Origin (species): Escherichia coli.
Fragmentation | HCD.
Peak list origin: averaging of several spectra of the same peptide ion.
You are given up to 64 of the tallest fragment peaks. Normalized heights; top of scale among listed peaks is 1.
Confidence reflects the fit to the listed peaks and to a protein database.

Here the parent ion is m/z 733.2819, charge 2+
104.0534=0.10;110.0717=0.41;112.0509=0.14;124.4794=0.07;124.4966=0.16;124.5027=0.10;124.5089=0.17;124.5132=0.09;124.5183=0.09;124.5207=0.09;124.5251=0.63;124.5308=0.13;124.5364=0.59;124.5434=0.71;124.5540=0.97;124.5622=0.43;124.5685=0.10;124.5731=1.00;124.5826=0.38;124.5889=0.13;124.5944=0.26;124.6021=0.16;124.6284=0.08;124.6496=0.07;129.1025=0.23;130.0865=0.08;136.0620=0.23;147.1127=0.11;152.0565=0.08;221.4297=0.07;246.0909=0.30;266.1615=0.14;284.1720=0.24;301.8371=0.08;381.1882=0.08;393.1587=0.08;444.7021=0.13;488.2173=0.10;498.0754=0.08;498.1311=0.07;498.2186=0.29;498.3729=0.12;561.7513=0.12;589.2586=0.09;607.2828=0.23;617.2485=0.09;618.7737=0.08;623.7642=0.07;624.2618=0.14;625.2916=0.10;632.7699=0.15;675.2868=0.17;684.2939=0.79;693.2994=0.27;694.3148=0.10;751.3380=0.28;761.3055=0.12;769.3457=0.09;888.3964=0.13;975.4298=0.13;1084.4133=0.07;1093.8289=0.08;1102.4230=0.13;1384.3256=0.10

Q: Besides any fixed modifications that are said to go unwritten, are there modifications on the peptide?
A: Yes. To report: phosphorylation on S7.

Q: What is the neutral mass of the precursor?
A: Evaluating 2 × (m/z − 1.00728) gives 1464.549 Da.

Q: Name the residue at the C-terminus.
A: Lysine, written K.

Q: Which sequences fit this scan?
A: MNFSHGS(ph)PEDHK [0.99]

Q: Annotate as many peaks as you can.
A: 147.1127 y1+; 284.1720 y2+; 625.2916 y5+; 246.0909 b2+; 393.1587 b3+; 617.2485 b5+; 129.1025 y1-H2O+; 130.0865 y1-NH3+; 266.1615 y2-H2O+; 381.1882 y3-H2O+; 607.2828 y5-H2O+; 694.3148 y6-H3PO4+; 751.3380 y7-H3PO4+; 888.3964 y8-H3PO4+; 444.7021 y8-H3PO4++; 975.4298 y9-H3PO4+; 488.2173 y9-H3PO4++; 561.7513 y10-H3PO4++; 618.7737 y11-H3PO4++; 1084.4133 b10-H3PO4+; 589.2586 a5+; 684.2939 precursor-H3PO4++; 104.0534 immonium M; 110.0717 immonium H

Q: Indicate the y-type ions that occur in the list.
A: y1, y2 and y5.